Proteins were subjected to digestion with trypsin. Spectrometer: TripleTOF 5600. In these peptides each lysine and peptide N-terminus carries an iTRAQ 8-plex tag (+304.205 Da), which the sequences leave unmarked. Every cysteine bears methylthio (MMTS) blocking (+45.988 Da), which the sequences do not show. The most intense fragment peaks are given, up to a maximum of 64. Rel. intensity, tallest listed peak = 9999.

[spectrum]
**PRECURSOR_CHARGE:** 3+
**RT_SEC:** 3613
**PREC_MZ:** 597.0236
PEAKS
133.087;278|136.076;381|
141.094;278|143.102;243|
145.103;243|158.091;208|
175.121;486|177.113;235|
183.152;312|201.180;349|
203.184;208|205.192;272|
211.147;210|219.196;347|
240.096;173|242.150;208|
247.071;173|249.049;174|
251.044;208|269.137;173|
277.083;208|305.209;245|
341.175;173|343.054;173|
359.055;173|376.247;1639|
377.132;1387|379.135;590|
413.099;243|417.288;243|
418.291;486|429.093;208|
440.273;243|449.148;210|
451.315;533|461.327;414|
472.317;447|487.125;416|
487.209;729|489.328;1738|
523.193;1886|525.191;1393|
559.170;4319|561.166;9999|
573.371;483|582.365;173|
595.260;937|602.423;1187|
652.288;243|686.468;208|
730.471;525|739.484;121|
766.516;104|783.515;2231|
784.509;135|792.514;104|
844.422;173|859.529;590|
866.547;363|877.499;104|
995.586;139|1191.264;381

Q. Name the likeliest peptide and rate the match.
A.
1. ALLQEM[+15.9949]PLTALLR | 99%

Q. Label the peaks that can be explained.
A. 158.09 -> y1-NH3, 175.12 -> y1, 376.25 -> b1, 472.32 -> y4, 489.33 -> b2, 573.37 -> y5, 602.42 -> b3, 686.47 -> y6, 730.47 -> b4, 783.52 -> y7, 859.53 -> b5, 866.55 -> y8-CH4SO, 995.59 -> y9-CH4SO

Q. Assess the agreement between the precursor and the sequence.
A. Expected m/z 597.0235; deviation +0.2 ppm.